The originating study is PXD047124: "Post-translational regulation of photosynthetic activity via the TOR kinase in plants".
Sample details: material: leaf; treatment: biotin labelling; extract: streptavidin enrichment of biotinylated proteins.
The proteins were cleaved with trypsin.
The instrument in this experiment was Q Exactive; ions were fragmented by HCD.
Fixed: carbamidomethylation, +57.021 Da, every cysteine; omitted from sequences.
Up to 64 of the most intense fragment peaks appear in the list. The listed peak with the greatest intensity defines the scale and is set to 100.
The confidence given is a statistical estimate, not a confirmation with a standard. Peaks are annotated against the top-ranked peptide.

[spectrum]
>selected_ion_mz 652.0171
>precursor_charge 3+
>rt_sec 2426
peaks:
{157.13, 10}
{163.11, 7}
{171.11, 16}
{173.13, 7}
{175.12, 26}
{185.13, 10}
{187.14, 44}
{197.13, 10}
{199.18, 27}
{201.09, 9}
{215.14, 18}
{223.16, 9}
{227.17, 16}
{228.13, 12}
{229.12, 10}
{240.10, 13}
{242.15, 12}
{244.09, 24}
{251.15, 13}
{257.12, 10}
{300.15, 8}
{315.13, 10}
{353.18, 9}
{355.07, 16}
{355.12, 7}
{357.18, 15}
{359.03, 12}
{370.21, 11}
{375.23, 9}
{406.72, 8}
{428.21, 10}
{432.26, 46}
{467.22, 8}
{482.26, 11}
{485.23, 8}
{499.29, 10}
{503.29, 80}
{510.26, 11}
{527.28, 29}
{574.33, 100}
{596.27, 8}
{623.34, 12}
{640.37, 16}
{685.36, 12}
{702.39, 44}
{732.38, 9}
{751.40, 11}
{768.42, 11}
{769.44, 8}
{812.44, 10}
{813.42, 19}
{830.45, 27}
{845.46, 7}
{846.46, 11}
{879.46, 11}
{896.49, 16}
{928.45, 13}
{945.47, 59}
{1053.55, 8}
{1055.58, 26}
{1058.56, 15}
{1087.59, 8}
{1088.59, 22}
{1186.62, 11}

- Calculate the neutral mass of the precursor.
  Evaluating 3 × (m/z − 1.00728) gives 1953.029 Da.

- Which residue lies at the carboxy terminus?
  R = arginine.

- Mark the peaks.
  175.12 y1; 375.23 y3; 432.26 y4; 503.29 y5; 574.33 y6; 702.39 y7; 830.45 y8; 945.47 y9; 1058.56 y10; 1186.62 y11; 171.11 b2; 300.15 b3; 527.28 b5; 640.37 b6; 768.42 b7; 685.36 y7-NH3; 812.44 y8-H2O; 813.42 y8-NH3; 406.72 y8-H2O^2; 928.45 y9-NH3; 510.26 b5-NH3; 623.34 b6-NH3; 751.40 b7-NH3; 879.46 b8-NH3; 499.29 a5; 199.18 int(LL-CO); 201.09 int(AE); 227.17 int(LL); 228.13 int(NL); 229.12 int(ID); 242.15 int(LQ); 244.09 int(EN); 257.12 int(QQ); 315.13 int(AEN); 357.18 int(ENL); 370.21 int(LQQ); 428.21 int(AENL)

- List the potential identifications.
  VAENLLQQIDQQAAGSLR
Probability: 0.99

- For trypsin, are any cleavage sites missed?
  No missed cleavages.

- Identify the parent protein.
  Golgin candidate 2 isoform X1 (LOC104246243, A0A1U7YB12, Nicotiana sylvestris), residues 11 to 28 (other genes whose proteins hold it: 1).